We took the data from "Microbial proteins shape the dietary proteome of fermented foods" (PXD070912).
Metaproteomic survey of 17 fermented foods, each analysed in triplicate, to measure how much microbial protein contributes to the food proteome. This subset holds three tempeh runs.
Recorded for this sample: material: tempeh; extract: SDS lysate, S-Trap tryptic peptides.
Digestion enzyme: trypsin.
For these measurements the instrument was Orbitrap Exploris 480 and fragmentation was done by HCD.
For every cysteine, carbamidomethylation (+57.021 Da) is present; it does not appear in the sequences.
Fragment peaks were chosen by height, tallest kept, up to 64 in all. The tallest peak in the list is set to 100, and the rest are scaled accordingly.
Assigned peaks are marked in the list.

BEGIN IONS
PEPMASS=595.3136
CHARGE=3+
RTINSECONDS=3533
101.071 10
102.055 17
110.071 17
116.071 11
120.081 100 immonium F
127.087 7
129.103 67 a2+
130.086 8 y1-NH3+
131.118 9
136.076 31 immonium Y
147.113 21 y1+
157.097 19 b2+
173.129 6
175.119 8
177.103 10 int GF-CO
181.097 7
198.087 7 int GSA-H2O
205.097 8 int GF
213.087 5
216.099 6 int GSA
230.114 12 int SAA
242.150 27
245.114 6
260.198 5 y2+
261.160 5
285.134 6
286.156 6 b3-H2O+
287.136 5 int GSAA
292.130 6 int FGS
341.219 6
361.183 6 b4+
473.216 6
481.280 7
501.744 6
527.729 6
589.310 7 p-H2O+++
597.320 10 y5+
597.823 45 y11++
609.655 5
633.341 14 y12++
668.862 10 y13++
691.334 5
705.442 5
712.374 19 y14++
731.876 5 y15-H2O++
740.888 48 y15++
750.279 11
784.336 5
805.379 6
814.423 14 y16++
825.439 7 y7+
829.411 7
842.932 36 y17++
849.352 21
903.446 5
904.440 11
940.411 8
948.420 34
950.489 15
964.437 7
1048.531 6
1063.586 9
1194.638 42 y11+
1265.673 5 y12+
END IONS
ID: VGFGSAAPGSKLDSSYIK
Match confidence: very high, 99%
Modifications: none | Molecular formula: C80H126N20O26 | Precursor error: +2.1 ppm | Share of listed intensity explained: 64% | Residues the ladder does not order: P8-K11, L12-D13, S14-Y16